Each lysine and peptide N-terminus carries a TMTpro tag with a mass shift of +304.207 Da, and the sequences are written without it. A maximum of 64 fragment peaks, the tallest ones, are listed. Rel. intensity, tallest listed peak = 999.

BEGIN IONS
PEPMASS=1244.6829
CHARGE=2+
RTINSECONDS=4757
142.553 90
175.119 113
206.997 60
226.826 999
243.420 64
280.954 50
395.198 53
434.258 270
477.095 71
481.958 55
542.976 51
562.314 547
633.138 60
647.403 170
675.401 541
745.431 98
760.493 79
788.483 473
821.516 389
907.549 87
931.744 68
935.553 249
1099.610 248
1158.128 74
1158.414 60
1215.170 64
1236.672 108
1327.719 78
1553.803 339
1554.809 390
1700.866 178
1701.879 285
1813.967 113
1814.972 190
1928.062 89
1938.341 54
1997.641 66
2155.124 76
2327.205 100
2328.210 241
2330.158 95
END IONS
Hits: {"EQIIFPEIDYDKVDR": "high, 99%"}
Chemical formula: C101[13C]14H180N22[15N]4O34; Calculated monoisotopic mass: 2487.3506 Da; Precursor mass error: +0.2 ppm; Matched intensity: 56%; Cleavages seen: 9 of 14; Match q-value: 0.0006; Order taken from the database: P6-E7, I8-D9, Y10-D11, K12-D14
Interpreted peaks: 175.119 (y1), 434.258 (b1), 562.314 (b2), 647.403 (a3), 675.401 (b3), 760.493 (a4), 788.483 (b4), 821.516 (y4), 935.553 (b5), 1099.610 (y6), 1327.719 (y8), 1553.803 (y10), 1554.809 (y10 M+1), 1813.967 (y12), 1814.972 (y12 M+1)

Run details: The digesting enzyme was trypsin. Analysis was carried out on Orbitrap Fusion Lumos.